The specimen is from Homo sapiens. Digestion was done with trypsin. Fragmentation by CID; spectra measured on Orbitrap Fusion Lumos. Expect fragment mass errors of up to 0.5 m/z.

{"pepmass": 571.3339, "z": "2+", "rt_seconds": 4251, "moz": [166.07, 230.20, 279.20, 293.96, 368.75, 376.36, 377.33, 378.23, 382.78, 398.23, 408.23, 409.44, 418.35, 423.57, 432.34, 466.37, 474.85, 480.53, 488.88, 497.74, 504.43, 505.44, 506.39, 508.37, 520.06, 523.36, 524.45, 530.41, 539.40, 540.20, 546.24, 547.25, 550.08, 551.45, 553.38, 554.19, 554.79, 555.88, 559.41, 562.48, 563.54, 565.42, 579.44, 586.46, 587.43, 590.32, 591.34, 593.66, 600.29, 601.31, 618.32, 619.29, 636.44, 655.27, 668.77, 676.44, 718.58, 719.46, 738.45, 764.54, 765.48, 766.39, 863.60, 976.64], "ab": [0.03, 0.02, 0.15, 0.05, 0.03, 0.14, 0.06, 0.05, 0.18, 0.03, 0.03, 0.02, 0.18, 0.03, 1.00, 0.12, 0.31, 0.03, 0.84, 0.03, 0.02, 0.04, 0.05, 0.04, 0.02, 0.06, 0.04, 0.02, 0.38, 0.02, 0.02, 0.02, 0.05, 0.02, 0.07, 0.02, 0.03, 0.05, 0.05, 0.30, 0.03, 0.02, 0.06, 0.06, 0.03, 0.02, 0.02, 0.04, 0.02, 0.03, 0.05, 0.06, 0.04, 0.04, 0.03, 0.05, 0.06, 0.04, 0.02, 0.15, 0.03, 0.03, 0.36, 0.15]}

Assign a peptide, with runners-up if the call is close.
1. (+229.16)-VHIGQVIM(+15.99) - almost certain, 99%

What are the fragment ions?
166.07,y1
279.20,y2
378.23,y3
506.39,y4
676.44,y6
466.37,b2
579.44,b3
636.44,b4
764.54,b5
382.78,b5²⁺
863.60,b6
432.34,b6²⁺
976.64,b7
488.88,b7²⁺
551.45,a3
562.48,prec-H2O²⁺
765.48,b5 M+1